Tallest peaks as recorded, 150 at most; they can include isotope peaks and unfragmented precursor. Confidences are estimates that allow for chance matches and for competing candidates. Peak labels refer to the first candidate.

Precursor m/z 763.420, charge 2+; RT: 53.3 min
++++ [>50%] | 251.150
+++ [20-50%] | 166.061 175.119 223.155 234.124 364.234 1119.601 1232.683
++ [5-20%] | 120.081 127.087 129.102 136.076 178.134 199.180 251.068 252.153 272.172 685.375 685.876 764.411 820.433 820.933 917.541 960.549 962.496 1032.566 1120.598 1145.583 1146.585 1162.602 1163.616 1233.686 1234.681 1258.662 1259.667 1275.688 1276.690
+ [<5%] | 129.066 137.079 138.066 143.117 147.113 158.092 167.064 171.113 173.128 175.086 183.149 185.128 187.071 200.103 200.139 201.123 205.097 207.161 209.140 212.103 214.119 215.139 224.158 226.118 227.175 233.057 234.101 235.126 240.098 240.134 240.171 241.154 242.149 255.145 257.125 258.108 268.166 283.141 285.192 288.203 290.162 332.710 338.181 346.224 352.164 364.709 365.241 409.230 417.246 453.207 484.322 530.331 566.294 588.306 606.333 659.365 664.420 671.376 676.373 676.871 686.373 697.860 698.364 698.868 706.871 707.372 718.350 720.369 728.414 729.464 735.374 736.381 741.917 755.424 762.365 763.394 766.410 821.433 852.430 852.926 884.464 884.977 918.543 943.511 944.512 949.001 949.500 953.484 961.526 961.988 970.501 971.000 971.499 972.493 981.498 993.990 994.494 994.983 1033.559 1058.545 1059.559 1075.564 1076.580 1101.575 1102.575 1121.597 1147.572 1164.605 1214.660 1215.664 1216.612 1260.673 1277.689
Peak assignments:
| m/z | ion |
|---|---|
| 158.092 | y1-NH3 |
| 173.128 | int. LS-CO |
| 175.119 | y1 |
| 199.180 | int. IL-CO |
| 201.123 | int. LS |
| 223.155 | a2 |
| 224.158 | a2 isotope |
| 227.175 | int. IL |
| 251.150 | b2 |
| 252.153 | b2 isotope |
| 285.192 | int. K(carb)I |
| 338.181 | int. HLS |
| 346.224 | b3-H2O |
| 364.234 | b3 |
| 417.246 | y3 |
| 453.207 | int. HLSD |
| 530.331 | y4 |
| 566.294 | b5 |
| 676.373 | b12²⁺ |
| 676.871 | b12²⁺ isotope |
| 698.364 | y12-NH3²⁺ |
| 698.868 | y12-NH3²⁺ isotope |
| 706.871 | y12²⁺ |
| 707.372 | y12²⁺ isotope |
| 943.511 | y8-NH3 |
| 944.512 | y8-NH3 isotope |
| 960.549 | y8 |
| 1058.545 | y9-NH3 |
| 1075.564 | y9 |
| 1145.583 | y10-NH3 |
| 1146.585 | y10-NH3 isotope |
| 1162.602 | y10 |
| 1258.662 | y11-NH3 |
| 1259.667 | y11-NH3 isotope |
| 1260.673 | y11-NH3 2nd isotope |
| 1275.688 | y11 |
| 1276.690 | y11 isotope |
| 1277.689 | y11 2nd isotope |
Leading candidate: IHLSDSTAK(carb)ILER
Confidence in the match: 40%

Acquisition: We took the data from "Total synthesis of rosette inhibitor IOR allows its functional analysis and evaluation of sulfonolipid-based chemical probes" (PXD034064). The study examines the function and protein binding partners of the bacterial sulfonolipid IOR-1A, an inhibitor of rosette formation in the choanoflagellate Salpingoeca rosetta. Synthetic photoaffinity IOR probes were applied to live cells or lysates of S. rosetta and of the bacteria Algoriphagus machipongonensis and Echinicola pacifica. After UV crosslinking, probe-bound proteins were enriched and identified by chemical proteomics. Protease used: trypsin.